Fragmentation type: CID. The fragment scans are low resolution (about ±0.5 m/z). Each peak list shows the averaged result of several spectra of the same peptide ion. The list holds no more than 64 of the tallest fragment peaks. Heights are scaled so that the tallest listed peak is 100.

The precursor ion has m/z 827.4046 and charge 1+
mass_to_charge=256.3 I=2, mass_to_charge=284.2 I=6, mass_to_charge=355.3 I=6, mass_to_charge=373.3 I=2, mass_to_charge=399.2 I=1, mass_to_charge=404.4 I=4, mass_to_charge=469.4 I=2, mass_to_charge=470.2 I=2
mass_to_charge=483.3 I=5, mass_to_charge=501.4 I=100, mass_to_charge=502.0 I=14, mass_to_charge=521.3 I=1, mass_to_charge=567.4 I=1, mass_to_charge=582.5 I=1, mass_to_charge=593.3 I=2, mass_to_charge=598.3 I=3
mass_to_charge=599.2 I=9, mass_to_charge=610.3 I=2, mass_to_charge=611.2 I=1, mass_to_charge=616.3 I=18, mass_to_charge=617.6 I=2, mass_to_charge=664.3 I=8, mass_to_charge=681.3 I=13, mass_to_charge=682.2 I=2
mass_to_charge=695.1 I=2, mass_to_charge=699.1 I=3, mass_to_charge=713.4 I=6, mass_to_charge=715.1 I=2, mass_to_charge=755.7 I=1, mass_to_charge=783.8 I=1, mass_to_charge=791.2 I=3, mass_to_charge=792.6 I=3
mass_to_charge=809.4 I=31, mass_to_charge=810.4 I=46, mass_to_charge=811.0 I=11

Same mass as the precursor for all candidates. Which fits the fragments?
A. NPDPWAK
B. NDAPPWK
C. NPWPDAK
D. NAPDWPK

A: NPDPWAK. Counting the matched b and y ions gives 6 for A, 3 for B, 4 for C and 2 for D.

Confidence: firm
Identified fragments: 501.4 (y4); 616.3 (y5); 713.4 (y6); 610.3 (b5); 681.3 (b6); 809.4 (p-H2O); 810.4 (p-NH3); 611.2 (b5 isotope); 682.2 (b6 isotope)